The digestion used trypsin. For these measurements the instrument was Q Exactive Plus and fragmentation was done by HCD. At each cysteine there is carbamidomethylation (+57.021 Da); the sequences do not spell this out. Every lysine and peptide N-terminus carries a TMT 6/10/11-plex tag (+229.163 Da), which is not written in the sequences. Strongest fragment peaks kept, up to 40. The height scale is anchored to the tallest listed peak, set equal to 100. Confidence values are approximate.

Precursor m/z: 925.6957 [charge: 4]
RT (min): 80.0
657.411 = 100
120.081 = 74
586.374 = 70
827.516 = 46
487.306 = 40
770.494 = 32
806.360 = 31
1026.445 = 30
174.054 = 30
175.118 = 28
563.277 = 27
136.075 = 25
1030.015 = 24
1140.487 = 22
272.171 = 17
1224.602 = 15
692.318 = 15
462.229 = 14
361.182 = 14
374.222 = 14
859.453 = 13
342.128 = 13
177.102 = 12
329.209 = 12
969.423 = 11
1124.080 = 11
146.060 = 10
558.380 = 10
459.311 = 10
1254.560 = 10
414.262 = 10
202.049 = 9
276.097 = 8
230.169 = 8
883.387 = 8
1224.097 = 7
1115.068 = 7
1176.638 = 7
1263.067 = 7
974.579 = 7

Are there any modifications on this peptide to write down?
Yes, it has dioxidation on W21.

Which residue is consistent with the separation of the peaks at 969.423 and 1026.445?
With a residue mass of 57.021, glycine (G) matches the gap of 57.022.

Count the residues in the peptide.
Number of residues: 32.

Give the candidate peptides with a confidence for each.
GSLVALGFSDGQEARPEDIGW[+31.9898]LNGYNETTGER
How sure: 90%

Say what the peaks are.
657.41  b5
120.08  Imm-F
586.37  b4
827.52  b7
487.31  b3
770.49  b6
806.36  y7
1026.45  y9
175.12  y1
563.28  y5
136.08  Imm-Y
1030.02  b18^2
1140.49  y10
1224.60  b21^2+i
692.32  y6
462.23  y4
361.18  y3
374.22  b2
859.45  b15^2
342.13  PED internal
969.42  y8
558.38  a4
459.31  a3
276.10  GW[+31.9898] internal
230.17  intact tag
1224.10  b21^2
1115.07  b20^2
1176.64  b10
974.58  b8

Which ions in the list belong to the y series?
y1, y3, y4, y5, y6, y7, y8, y9 and y10.

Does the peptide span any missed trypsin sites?
None present.

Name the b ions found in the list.
b2, b3, b4, b5, b6, b7, b8, b10, b15, b18, b20 and b21.

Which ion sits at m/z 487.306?
m/z 487.306 is due to b3, that is, the first 3 residues (GSL), charge 1+.